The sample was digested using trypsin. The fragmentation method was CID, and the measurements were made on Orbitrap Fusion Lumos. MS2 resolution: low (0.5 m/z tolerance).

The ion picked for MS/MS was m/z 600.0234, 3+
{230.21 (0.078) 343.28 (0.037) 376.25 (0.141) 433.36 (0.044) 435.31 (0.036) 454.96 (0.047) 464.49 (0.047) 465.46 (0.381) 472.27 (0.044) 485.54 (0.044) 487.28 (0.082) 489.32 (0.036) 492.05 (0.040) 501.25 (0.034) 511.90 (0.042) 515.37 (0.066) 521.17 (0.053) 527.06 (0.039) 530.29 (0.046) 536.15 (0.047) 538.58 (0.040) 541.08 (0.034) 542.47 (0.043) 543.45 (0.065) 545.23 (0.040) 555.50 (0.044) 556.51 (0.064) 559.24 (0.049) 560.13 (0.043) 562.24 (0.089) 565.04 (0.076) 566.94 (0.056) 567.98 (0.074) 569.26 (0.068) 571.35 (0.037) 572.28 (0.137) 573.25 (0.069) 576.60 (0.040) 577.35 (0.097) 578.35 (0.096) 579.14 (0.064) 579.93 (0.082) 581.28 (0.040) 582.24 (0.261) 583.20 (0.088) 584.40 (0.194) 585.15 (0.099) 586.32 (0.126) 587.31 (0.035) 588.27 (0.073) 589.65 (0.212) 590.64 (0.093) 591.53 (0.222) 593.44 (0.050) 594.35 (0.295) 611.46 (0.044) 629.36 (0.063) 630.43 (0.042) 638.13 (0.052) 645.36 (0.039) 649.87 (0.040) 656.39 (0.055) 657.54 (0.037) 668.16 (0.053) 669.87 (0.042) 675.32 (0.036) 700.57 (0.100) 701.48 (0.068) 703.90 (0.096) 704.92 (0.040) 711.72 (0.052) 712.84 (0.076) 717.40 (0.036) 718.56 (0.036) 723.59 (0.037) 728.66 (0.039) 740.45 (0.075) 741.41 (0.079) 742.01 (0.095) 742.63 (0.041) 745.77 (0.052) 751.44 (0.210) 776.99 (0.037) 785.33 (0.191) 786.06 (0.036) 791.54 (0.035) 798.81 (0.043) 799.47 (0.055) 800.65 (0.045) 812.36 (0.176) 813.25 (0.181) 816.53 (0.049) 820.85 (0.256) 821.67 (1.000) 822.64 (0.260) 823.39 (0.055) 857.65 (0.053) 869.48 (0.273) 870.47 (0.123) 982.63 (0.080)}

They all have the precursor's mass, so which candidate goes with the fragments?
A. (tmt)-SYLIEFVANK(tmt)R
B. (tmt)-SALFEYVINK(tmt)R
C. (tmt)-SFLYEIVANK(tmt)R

(tmt)-SFLYEIVANK(tmt)R, listed as C.

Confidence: high, 99%
Peak labels:
  465.46 y6++
  577.35 b3
  594.35 precursor-H2O+++
  717.40 y4
  740.45 b4
  812.36 b10++
  816.53 y5
  869.48 b5
  870.47 b5 isotope
  982.63 b6